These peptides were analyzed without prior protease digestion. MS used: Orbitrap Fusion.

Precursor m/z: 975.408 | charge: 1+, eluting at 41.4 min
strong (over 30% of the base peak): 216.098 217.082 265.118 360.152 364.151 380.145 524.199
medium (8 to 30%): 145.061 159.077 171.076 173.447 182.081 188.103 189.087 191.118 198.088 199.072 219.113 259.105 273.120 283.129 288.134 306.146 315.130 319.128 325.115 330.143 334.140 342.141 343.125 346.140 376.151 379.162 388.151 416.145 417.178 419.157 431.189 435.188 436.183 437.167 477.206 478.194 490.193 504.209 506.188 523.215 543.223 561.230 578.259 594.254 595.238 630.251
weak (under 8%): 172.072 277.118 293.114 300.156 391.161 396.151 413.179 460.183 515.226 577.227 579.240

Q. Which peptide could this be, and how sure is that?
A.
* SEFASGNTY - 0.99

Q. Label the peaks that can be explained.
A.
b2 217.08
b3 364.15
int(SGNT) 360.15
y5-NH3 524.20
int(ASG) 216.10
y2-H2O 265.12
b4 435.19
y3-H2O 379.16
y5-H2O 523.22
int(SGN) 259.11
y2 283.13
a2 189.09
int(FAS) 306.15
int(ASGN) 330.14
int(GNT) 273.12
b4-H2O 417.18
y4-NH3 437.17
b5-H2O 504.21
int(FAS-H2O) 288.13
b6-H2O 561.23
y6-NH3 595.24
y1 182.08
int(ASG-H2O) 198.09
y6-H2O 594.25
y4-H2O 436.18
b6 579.24

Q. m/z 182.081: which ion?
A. The m/z 182.081 peak is y1, meaning the last residue (Y), charge 1+.

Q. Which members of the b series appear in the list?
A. b2, b3, b4 and b6.

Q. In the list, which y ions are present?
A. y1 and y2.

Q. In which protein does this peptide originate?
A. Cullin-7 (CUL7, Q14999), residues 361 to 369.